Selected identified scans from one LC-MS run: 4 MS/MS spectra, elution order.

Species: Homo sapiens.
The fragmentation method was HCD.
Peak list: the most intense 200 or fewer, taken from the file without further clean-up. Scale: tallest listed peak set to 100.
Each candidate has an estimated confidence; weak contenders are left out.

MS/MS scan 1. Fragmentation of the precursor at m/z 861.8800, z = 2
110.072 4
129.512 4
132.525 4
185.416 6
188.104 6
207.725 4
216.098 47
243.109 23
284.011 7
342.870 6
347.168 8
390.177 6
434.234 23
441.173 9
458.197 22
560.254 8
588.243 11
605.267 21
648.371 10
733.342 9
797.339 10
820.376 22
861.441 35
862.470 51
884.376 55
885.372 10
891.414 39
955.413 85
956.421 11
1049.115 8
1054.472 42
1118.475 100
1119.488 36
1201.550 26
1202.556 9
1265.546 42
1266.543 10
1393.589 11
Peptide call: NTNQFYASSM[Oxidation]EGTTR
Confidence: fairly confident
PTMs: oxidation on M10
Calculated mass: 1721.7315 Da
Mass error: +8.1 ppm
Organism: Homo sapiens
Fragment assignments:
188.104,a_2
216.098,b_2
243.109,internal-NQ
390.177,internal-NQF
434.234,y_4
441.173,b_4-NH3
458.197,b_4
588.243,b_5-NH3
605.267,b_5
733.342,y_7-CH4SO
797.339,y_7
820.376,y_8-CH4SO
884.376,y_8
885.372,y_8 iso1
891.414,y_9-CH4SO
955.413,y_9
956.421,y_9 iso1
1054.472,y_10-CH4SO
1118.475,y_10
1119.488,y_10 iso1
1201.550,y_11-CH4SO
1202.556,y_11-CH4SO iso1
1265.546,y_11
1266.543,y_11 iso1
1393.589,y_12

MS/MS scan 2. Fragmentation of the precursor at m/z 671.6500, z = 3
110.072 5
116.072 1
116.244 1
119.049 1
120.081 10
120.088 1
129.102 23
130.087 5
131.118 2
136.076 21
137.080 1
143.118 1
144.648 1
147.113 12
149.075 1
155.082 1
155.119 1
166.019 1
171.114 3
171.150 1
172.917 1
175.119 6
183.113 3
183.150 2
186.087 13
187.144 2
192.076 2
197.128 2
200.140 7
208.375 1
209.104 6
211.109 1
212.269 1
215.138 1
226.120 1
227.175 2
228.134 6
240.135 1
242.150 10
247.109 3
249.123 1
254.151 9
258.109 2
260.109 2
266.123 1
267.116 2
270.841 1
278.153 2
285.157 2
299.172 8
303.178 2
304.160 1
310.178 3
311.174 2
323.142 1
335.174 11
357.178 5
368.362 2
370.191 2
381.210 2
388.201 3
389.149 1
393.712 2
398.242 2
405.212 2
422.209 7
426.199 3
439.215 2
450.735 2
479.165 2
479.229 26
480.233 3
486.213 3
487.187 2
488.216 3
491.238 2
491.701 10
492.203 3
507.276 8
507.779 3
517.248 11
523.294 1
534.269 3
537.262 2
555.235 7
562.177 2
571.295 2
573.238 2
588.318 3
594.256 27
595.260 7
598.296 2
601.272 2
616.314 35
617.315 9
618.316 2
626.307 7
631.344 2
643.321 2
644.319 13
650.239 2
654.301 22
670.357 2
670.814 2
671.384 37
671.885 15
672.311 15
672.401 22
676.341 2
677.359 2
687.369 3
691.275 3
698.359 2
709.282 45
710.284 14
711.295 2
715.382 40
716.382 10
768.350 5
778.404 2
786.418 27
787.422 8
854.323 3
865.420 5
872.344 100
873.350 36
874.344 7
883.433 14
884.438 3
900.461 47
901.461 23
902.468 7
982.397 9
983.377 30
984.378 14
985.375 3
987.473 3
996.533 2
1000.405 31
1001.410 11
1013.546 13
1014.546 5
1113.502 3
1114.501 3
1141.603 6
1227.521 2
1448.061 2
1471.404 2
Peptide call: KMQEVVANLQYDDGSGMK
Confidence: fairly confident
PTMs: none
Calculated mass: 2011.9343 Da
Mass error: -3.0 ppm
Organism: Homo sapiens
Fragment assignments:
129.102,y_1-H2O
130.087,y_1-NH3
136.076,Y immonium
137.080,Y immonium iso1
143.118,internal-VA-CO
147.113,y_1
171.114,internal-VA
186.087,internal-AN
200.140,internal-NL-CO
228.134,internal-NL
242.150,internal-LQ
258.109,internal-QE
260.109,internal-MQ
278.153,y_2
285.157,internal-VAN
299.172,internal-ANL
335.174,y_3
357.178,internal-QEV
370.191,b_3-H2O
388.201,b_3
389.149,internal-MQE
393.712,b_7++
398.242,internal-VANL
405.212,internal-LQY
422.209,y_4
450.735,b_8++
479.229,y_5
480.233,y_5 iso1
488.216,internal-MQEV
491.701,y_9-H2O++
492.203,y_9-H2O++ iso1
507.276,b_9++
507.779,b_9++ iso1
517.248,b_4
588.318,a_5
594.256,y_6
595.260,y_6 iso1
598.296,b_5-H2O
616.314,b_5
617.315,b_5 iso1
618.316,b_5 iso2
644.319,b_11-NH3++
691.275,y_7-H2O
698.359,b_6-NH3
709.282,y_7
710.284,y_7 iso1
715.382,b_6
716.382,b_6 iso1
786.418,b_7
787.422,b_7 iso1
872.344,y_8
873.350,y_8 iso1
883.433,b_8-NH3
884.438,b_8-NH3 iso1
900.461,b_8
901.461,b_8 iso1
902.468,b_8 iso2
982.397,y_9-H2O
983.377,y_9-NH3
984.378,y_9-NH3 iso1
985.375,y_9-NH3 iso2
1000.405,y_9
1001.410,y_9 iso1
1013.546,b_9
1014.546,b_9 iso1
1141.603,b_10
1227.521,y_11

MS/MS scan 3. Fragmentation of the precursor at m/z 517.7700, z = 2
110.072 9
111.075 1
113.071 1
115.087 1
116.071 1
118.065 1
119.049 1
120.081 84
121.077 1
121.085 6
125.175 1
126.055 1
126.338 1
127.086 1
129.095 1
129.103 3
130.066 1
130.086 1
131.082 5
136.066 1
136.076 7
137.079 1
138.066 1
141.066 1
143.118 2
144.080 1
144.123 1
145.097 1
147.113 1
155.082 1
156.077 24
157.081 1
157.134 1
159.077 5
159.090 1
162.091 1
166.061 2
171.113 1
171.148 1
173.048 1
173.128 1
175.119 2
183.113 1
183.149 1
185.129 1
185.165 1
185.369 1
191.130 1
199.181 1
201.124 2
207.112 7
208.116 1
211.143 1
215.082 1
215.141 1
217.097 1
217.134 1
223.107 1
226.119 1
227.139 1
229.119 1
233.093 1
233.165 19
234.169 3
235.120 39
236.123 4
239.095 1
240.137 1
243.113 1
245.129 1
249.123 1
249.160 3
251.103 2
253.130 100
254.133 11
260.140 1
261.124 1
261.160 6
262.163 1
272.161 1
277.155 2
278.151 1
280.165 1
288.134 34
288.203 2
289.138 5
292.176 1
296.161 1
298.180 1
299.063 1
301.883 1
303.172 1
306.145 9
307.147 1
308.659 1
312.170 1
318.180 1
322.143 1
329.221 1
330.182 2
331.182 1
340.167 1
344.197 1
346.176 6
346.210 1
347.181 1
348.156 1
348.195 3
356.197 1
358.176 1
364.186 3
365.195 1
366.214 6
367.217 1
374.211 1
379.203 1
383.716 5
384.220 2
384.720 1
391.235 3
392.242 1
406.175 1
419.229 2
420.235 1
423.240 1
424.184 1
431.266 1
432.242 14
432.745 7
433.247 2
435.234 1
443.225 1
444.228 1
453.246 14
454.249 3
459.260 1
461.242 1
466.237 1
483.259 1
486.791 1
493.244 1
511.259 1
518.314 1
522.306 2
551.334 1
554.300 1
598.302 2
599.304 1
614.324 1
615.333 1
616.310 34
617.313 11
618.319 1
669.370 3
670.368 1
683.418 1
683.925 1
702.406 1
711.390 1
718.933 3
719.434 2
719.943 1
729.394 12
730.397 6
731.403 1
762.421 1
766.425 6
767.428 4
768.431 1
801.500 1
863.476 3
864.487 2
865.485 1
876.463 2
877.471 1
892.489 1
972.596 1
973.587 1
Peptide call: ASFLYSLPH
Confidence: confident
PTMs: none
Calculated mass: 1033.5233 Da
Mass error: +2.1 ppm
Organism: Homo sapiens
Fragment assignments:
110.072,H immonium
111.075,H immonium iso1
120.081,F immonium
121.085,F immonium iso1
131.082,a_2
136.076,Y immonium
137.079,Y immonium iso1
138.066,y_1-H2O
141.066,b_2-H2O
156.077,y_1
157.081,y_1 iso1
159.077,b_2
173.128,internal-SL-CO
183.113,internal-SL-H2O
183.149,internal-LP-CO
201.124,internal-SL
211.143,internal-LP
223.107,internal-YS-CO
233.093,internal-YS-H2O
233.165,internal-FL-CO
234.169,internal-FL-CO iso1
235.120,y_2-H2O
236.123,y_2-H2O iso1
249.160,internal-LY-CO
251.103,internal-YS
253.130,y_2
254.133,y_2 iso1
261.160,internal-FL
262.163,internal-FL iso1
277.155,internal-LY
278.151,a_3
288.134,b_3-H2O
289.138,b_3-H2O iso1
306.145,b_3
307.147,b_3 iso1
308.659,y_5++
330.182,internal-SFL-H2O
331.182,internal-SFL-H2O iso1
346.176,internal-LYS-H2O
347.181,internal-LYS-H2O iso1
348.195,internal-SFL
356.197,y_6-H2O++
364.186,internal-LYS
366.214,y_3
367.217,y_3 iso1
391.235,a_4
392.242,a_4 iso1
419.229,b_4
420.235,b_4 iso1
435.234,y_4-H2O
453.246,y_4
454.249,y_4 iso1
461.242,internal-YSLP
511.259,internal-SFLY
598.302,y_5-H2O
599.304,y_5-H2O iso1
616.310,y_5
617.313,y_5 iso1
618.319,y_5 iso2
711.390,y_6-H2O
729.394,y_6
730.397,y_6 iso1
731.403,y_6 iso2
876.463,y_7
877.471,y_7 iso1

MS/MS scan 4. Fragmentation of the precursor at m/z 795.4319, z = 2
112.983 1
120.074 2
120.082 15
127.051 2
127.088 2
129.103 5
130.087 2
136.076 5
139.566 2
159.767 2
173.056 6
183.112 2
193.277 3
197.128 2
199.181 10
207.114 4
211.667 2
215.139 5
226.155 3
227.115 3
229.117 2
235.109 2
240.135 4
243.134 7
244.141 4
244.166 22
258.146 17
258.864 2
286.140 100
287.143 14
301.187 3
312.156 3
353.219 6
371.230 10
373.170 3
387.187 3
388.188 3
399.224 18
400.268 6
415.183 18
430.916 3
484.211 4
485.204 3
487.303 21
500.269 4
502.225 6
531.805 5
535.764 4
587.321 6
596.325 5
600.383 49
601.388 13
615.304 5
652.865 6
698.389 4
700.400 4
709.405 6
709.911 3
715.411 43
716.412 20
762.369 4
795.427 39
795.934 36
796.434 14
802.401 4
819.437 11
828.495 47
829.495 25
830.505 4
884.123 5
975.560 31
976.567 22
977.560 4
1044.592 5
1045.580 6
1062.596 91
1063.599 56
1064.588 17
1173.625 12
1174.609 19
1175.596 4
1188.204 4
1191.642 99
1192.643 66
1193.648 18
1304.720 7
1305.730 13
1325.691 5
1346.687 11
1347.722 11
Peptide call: GDLIESFLDISRPK
Confidence: confident
PTMs: none
Calculated mass: 1588.8461 Da
Mass error: +2.0 ppm
Organism: Homo sapiens
Fragment assignments:
120.082,F immonium
129.103,y_1-H2O
130.087,y_1-NH3
173.056,b_2
207.114,internal-SF-CO
215.139,internal-IE-CO
226.155,y_2-H2O
229.117,internal-DL
235.109,internal-SF
243.134,internal-IE
244.141,internal-SR
244.166,y_2
258.146,a_3
286.140,b_3
287.143,b_3 iso1
371.230,a_4
399.224,b_4
400.268,y_3
487.303,y_4
531.805,y_9++
587.321,y_10-H2O++
596.325,y_10++
600.383,y_5
601.388,y_5 iso1
615.304,b_6
652.865,y_11++
698.389,y_6-NH3
700.400,y_12-H2O++
709.405,y_12++
709.911,y_12++ iso1
715.411,y_6
716.412,y_6 iso1
762.369,b_7
795.427,precursor++
795.934,precursor++ iso1
796.434,precursor++ iso2
828.495,y_7
829.495,y_7 iso1
830.505,y_7 iso2
975.560,y_8
976.567,y_8 iso1
1044.592,y_9-H2O
1062.596,y_9
1063.599,y_9 iso1
1173.625,y_10-H2O
1174.609,y_10-NH3
1191.642,y_10
1192.643,y_10 iso1
1193.648,y_10 iso2
1304.720,y_11
1346.687,b_12